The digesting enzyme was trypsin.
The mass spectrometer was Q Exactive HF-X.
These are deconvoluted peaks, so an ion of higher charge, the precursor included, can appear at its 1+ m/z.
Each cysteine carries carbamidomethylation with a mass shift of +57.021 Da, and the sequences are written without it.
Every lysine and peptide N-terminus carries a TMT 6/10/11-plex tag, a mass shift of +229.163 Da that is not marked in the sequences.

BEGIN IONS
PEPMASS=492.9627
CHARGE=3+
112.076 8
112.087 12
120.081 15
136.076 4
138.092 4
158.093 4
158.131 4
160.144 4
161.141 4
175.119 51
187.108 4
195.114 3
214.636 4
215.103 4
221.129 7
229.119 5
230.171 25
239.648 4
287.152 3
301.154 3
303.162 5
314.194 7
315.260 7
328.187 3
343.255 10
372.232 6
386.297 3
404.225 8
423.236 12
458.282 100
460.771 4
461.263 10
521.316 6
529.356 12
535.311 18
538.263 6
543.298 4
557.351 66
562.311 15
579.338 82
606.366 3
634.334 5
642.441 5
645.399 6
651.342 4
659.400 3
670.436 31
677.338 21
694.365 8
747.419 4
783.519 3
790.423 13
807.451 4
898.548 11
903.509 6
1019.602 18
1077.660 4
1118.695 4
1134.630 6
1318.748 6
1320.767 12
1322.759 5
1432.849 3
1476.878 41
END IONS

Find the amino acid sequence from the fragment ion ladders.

The precursor sits at m/z 492.9627 with charge 3+, so the neutral mass is 1475.866 Da.

y ladder from the C-terminus, baseline water + proton = 19.018:
y1 175.119: +156.101 = R
y 579.338: +404.219 = a stretch that the mass alone does not identify
y 694.365: +115.027 = D
y 807.451: +113.086 = L/I
y 1019.602: +212.151 = possibly L/I + V (order not shown)
y 1134.630: +115.028 = D
The last y ion falls 342.24 short of MH+, which corresponds to L/I with the terminal +229.16

Reading from the N-terminal end, the b series starts at a proton (1.007):
b1 343.255: +342.248 = L/I with the terminal +229.16
b2 458.282: +115.027 = D
b3 557.351: +99.069 = V
b4 670.436: +113.085 = L/I
b5 783.519: +113.083 = L/I
b6 898.548: +115.029 = D

Result: LDVLLD<404.219>R, incomplete where a mass is shown. Each L may be isoleucine.

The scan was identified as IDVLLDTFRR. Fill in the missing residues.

Gap 404.219 -> TFR (404.217)
Total: 1475.866 Da calculated, 1475.866 Da from the precursor.

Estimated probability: 99%
Identified fragments: 112.087 = imm(R-NH3); 120.081 = imm(F); 158.093 = y1-NH3; 175.119 = y1; 187.108 = int. DV-CO; 215.103 = int. DV; 229.119 = int. LD; 230.171 = tag ion; 239.648 = y3(2+); 314.194 = y2-NH3; 315.260 = a1; 328.187 = int. DVL; 343.255 = b1; 404.225 = y6(2+); 458.282 = b2; 460.771 = y7(2+); 461.263 = y3-NH3; 529.356 = a3; 557.351 = b3; 562.311 = y4-NH3; 579.338 = y4; 642.441 = a4; 670.436 = b4; 677.338 = y5-NH3; 694.365 = y5; 783.519 = b5; 790.423 = y6-NH3; 807.451 = y6; 898.548 = b6; 903.509 = y7-NH3; 1019.602 = y8; 1134.630 = y9; 1476.878 = parent